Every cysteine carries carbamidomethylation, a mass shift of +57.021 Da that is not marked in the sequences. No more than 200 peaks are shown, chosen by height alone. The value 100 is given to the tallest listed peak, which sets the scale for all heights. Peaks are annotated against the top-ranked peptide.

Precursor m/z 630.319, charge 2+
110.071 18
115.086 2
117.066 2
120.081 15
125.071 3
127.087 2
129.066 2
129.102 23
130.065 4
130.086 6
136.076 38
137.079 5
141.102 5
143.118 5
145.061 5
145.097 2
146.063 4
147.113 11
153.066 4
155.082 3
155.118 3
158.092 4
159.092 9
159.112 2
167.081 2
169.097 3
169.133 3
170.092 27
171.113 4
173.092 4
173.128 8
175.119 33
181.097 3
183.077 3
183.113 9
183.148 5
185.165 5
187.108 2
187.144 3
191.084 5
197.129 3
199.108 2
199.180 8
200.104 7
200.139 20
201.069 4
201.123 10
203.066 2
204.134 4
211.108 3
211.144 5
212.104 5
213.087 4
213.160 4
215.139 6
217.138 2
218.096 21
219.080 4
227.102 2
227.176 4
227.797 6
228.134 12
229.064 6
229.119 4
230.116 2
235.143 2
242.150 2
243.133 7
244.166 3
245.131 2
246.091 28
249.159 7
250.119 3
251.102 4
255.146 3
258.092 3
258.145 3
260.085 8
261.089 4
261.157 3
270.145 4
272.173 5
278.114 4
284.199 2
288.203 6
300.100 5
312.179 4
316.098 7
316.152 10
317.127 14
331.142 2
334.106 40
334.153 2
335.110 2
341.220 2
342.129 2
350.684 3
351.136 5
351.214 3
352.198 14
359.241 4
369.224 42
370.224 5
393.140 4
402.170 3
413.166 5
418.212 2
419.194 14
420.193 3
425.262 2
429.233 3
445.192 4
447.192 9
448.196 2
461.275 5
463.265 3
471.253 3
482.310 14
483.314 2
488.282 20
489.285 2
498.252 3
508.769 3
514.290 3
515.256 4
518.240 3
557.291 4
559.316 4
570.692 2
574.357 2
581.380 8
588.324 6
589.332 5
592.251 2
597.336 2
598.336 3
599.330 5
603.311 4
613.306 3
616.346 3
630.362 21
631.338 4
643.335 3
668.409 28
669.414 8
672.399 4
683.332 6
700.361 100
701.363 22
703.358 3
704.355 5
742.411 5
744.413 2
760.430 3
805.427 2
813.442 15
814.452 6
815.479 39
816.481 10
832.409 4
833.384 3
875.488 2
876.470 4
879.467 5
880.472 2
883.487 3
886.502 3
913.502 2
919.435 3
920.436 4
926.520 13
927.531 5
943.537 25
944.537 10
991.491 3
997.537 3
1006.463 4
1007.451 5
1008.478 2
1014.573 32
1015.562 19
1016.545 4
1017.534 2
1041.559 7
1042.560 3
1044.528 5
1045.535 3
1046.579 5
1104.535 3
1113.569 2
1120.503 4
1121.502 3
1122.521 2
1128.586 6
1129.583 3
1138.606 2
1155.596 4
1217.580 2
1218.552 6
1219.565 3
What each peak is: 700.361: y6, 334.106: b3, 175.119: y1, 701.363: y6 isotope, 488.282: y4, 813.442: y7, 419.194: a4, 926.520: y8, 316.152: SDL internal, 447.192: b4, 316.098: b3-H2O, 1041.559: y9, 1128.586: y10, 288.203: y2, 683.332: y6-NH3, 814.452: y7 isotope, 413.166: PDEA internal, 927.531: y8 isotope, 191.084: a2, 201.069: b2-H2O, 158.092: y1-NH3, 219.080: b2, 359.241: y3, 603.311: y5, 1042.560: y9 isotope, 420.193: a4 isotope, 429.233: SDLI internal, 1129.583: y10 isotope, 350.684: y6++, 471.253: y4-NH3, 342.129: PDE internal, 335.110: b3 isotope, 489.285: y4 isotope, 448.196: b4 isotope
Rank 1: MSDLIPDEALR [near certain, 99%]
Chemical formula: C53H90N14O19S | Matched intensity: 27% | Bond coverage: 10 of 10 | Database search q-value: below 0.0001 | Protein: E3 SUMO-protein ligase NSE2 (Nsmce2, Q91VT1) | Species: Mus musculus | Observed mass: 1258.623 Da
Probable second peptide in the scan: NMAQFSVLPPR [z=2] - 246.091: b2, 272.173: y2, 317.127: b3, 369.224: y3, 482.310: y4, 581.380: y5, 592.251: b5, 668.409: y6, 815.479: y7, 943.537: y8, 1014.573: y9

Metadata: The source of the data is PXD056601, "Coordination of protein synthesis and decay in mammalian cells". Organism(s): Mus musculus. Protease used: trypsin. For these measurements the instrument was Orbitrap Exploris 480 and fragmentation was done by HCD.